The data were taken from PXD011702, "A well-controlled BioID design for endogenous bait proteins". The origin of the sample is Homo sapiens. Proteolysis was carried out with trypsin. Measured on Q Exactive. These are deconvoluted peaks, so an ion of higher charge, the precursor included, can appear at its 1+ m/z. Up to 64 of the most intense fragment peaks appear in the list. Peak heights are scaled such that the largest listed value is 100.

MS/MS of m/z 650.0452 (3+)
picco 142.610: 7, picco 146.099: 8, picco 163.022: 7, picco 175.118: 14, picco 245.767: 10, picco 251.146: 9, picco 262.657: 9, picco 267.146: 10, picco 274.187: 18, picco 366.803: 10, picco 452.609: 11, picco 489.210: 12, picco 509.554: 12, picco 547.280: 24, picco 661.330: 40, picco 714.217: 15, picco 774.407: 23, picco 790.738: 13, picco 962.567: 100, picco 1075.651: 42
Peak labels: y1 at 175.118, y2 at 274.187, y5 at 547.280, y6 at 661.330, y7 at 774.407, b9 at 962.567, b10 at 1075.651
Suggested sequence: ISAIHILDVLVLNGTDVR
Conf.: fairly confident, 90%
PTMs: none
Molecular formula: C87H150N24O26
Calculated mass: 1947.1153 Da
Precursor error: -0.8 ppm
Explained intensity: 66%
Bonds covered: 7 of 17
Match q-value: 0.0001
Protein match: Cap-specific mRNA (nucleoside-2'-O-)-methyltransferase 1 (CMTR1, Q8N1G2)
Location: 655-672
Taxon: Homo sapiens
Measured neutral mass: 1947.114 Da